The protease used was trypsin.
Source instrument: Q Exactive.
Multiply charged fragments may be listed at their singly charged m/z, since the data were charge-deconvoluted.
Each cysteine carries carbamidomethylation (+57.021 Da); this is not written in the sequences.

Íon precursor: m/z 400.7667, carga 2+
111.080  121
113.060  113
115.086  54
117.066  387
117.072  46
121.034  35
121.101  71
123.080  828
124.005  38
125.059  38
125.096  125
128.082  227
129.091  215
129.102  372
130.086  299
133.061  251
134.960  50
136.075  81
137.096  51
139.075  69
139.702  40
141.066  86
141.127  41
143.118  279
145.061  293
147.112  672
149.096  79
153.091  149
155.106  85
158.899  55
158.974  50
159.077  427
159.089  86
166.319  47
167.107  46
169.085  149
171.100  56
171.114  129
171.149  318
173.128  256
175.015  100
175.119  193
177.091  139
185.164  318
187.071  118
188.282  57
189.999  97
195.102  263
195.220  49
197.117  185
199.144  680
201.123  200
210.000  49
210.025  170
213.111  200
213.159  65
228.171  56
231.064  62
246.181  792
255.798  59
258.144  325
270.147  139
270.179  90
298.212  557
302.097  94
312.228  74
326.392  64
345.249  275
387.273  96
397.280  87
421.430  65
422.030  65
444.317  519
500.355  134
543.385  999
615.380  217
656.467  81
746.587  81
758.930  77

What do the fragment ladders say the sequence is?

Neutral mass 799.519 Da (precursor m/z 400.7667, 2+).

With water plus a proton (19.018) as the starting point, the y ladder from the C-terminus reads:
y1 147.112: +128.094 = K
y2 246.181: +99.069 = V
y3 345.249: +99.068 = V
y4 444.317: +99.068 = V
y5 543.385: +99.068 = V
y6 656.467: +113.082 = L/I
The gap from the last y ion to the whole peptide (MH+) is 144.06, which corresponds to perhaps G + S (order unknown)

b ladder, read from the N-terminal end, beginning with a proton (1.007):
b2 145.061: +144.054 = perhaps G + S (order unknown)
b3 258.144: +113.083 = L/I

Combined: {144.054}LVVVVK. These steps give only the mass of each gap. Mass does not tell L from I, so L stands for either.

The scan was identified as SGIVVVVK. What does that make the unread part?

The gap of 144.054 is SG, calculated 144.053.
Its calculated mass is 799.517 Da, and the precursor gives 799.519.

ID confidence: confident
Annotated peaks:
* 147.112 = y1
* 246.181 = y2
* 345.249 = y3
* 444.317 = y4
* 543.385 = y5
* 656.467 = y6
* 145.061 = b2
* 258.144 = b3
* 129.102 = y1-H2O
* 130.086 = y1-NH3
* 228.171 = y2-H2O
* 117.066 = a2
* 270.179 = GIV internal
* 298.212 = VVV internal
* 312.228 = IVV internal
* 397.280 = VVVV internal